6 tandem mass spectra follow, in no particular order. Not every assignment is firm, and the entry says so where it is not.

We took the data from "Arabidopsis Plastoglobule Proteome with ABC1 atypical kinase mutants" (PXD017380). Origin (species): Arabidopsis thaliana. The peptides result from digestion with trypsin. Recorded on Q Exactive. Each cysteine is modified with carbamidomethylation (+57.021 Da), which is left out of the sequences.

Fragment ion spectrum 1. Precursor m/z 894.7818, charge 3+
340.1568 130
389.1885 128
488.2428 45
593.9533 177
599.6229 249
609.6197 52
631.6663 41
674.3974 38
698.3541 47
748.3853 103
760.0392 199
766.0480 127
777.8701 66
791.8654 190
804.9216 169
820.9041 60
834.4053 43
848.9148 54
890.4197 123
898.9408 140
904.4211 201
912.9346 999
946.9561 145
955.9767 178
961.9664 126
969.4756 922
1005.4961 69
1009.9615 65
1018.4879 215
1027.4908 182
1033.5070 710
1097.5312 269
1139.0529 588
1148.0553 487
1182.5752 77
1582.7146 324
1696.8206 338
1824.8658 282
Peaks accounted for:
y16++: 961.9664
b15: 1824.8658
b15++: 912.9346
b16++: 969.4756
b17++: 1033.5070
b18++: 1097.5312
b19++: 1148.0553
b15-NH3++: 904.4211
b19-H2O++: 1139.0529
Peptide candidates: {"NKPGVYTKVCN[Deamidated]YVNWIQQTIAAN": 0.40, "NKPGVYTKVCNYVN[Deamidated]WIQQTIAAN": 0.35, "N[Deamidated]KPGVYTKVCNYVNWIQQTIAAN": 0.10, "none of these": 0.15}
The fragments leave the site open.
Protein: Trypsin (P00761)
Observed mass: 2681.324 Da

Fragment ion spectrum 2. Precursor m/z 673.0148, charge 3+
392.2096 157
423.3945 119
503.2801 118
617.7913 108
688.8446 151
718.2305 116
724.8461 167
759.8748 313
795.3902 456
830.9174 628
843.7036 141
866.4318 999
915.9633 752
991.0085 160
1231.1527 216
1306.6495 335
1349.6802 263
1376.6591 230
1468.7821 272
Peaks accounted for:
y4: 392.2096
y13++: 617.7913
y15: 1376.6591
y15++: 688.8446
y17++: 759.8748
y18++: 795.3902
y19++: 830.9174
y20++: 866.4318
y21++: 915.9633
Peptide candidates: {"SVVAAAAAAAADKEDGGAVSSAK": 0.90}
Molecular formula: C83H141N25O33
Backbone bonds with an ion: 8 of 22
Observed mass: 2016.023 Da

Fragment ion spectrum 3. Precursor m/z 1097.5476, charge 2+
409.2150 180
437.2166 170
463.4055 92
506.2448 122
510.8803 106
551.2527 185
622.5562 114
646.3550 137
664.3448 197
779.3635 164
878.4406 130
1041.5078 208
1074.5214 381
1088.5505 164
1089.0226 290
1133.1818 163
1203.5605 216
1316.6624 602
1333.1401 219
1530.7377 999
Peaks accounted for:
y6: 646.3550
y10: 1074.5214
y11: 1203.5605
y12: 1316.6624
y14: 1530.7377
b4: 437.2166
b5: 551.2527
b6: 664.3448
b7: 779.3635
b8: 878.4406
precursor-H2O++: 1088.5505
precursor-NH3++: 1089.0226
Peptide candidates: {"LGEHNIDVLEGNEQFIN[Ammonia-loss]AAK": 0.30, "none of these": 0.70}
Observed mass: 2193.081 Da

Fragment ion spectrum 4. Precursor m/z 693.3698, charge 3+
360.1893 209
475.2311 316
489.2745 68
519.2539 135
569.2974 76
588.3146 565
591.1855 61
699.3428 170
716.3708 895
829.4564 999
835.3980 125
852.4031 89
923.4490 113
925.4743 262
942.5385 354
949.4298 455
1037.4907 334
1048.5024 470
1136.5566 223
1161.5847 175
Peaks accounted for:
y4: 475.2311
y5: 588.3146
y6: 716.3708
y7: 829.4564
y8: 942.5385
b8: 852.4031
b9: 923.4490
b10: 1037.4907
b11: 1136.5566
y6-NH3: 699.3428
Peptide candidates: {"ILTATVDNANVLLQIDNAR plus an aluminium ion in place of three protons (+23.958 Da), site not determined": 0.40, "none of these": 0.60}
Observed mass: 2077.088 Da

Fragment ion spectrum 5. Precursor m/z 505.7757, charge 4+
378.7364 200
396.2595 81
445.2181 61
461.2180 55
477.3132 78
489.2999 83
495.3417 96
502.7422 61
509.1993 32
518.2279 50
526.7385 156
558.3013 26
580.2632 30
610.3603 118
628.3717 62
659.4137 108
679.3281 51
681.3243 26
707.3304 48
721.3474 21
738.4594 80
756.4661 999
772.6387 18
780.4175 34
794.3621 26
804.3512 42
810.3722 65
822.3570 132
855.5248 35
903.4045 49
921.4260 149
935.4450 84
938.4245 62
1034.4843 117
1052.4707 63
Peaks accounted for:
y4: 489.2999
y6: 659.4137
y7: 756.4661
y7++: 378.7364
y8: 855.5248
b4: 445.2181
b5: 558.3013
b7: 810.3722
b8: 938.4245
b9: 1052.4707
y7-H2O: 738.4594
int PGIK: 396.2595
int E[Cation:Al]QNI: 509.1993
int PGIKVD: 610.3603
Peptide candidates: {"MVDVLVEQNIVPGIKVDK with an aluminium ion in place of three protons (+23.958 Da) (unlocalised)": 0.90}
Observed mass: 2019.074 Da

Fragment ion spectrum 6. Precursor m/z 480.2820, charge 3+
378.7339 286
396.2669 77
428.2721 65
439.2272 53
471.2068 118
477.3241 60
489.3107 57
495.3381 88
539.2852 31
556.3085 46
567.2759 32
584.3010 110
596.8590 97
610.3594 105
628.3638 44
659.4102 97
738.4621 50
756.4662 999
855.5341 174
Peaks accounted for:
y4: 489.3107
y6: 659.4102
y7: 756.4662
y7++: 378.7339
y8: 855.5341
y8++: 428.2721
b5: 584.3010
y7-H2O: 738.4621
y11-H2O++: 596.8590
b5-NH3: 567.2759
a5: 556.3085
int PGIKVD: 610.3594
Peptide candidates: {"VEQNIVPGIKVDK": 0.90}
Molecular formula: C64H111N17O20
Backbone bonds with an ion: 4 of 12
Observed mass: 1437.824 Da